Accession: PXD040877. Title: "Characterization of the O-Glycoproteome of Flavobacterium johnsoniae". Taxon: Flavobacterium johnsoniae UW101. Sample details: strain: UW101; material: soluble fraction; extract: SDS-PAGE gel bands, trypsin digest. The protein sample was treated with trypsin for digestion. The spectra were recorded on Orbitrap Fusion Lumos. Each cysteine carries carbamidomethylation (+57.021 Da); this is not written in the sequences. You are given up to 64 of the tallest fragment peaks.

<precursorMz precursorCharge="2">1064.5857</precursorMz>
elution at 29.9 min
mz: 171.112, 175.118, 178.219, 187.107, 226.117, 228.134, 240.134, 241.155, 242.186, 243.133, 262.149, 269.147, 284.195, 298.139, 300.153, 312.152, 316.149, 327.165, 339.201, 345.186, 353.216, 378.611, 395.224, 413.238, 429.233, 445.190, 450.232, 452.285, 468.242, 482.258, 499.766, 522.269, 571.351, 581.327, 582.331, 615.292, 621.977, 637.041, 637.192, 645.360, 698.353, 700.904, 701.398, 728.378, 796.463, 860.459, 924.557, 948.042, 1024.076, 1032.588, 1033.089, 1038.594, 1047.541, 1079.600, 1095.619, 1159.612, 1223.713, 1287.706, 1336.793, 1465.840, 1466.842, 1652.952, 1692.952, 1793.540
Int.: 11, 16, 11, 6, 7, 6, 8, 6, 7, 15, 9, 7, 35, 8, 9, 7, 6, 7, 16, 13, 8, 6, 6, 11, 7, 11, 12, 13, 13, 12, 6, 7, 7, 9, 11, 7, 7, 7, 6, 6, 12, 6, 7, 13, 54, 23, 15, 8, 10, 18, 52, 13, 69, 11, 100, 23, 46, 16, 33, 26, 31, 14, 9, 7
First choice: GIIESVELKGNKPQIIM(+15.99)SR
Confidence in the match: high, 99%
Intensity explained: 56%; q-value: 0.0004; Taxon: Flavobacterium johnsoniae; Measured neutral mass: 2127.157 Da; Residues whose order the peaks leave open: G1-I2, S5-E7, G10-K12, P13-I15, I16-M17
Matched peaks: 171.112 (b2), 175.118 (y1), 262.149 (y2), 284.195 (b3), 345.186 (y3-CH4SO), 395.224 (b4-H2O), 413.238 (b4), 482.258 (b5-H2O), 522.269 (y4), 571.351 (y5-CH4SO), 581.327 (b6-H2O), 700.904 (y12++), 728.378 (b7), 796.463 (y7-CH4SO), 860.459 (y7), 924.557 (y8-CH4SO), 1032.588 (precursor-CH4SO++), 1038.594 (y9-CH4SO), 1095.619 (y10-CH4SO), 1159.612 (y10), 1223.713 (y11-CH4SO), 1287.706 (y11), 1336.793 (y12-CH4SO), 1465.840 (y13-CH4SO), 1466.842 (y13-CH4SO M+1)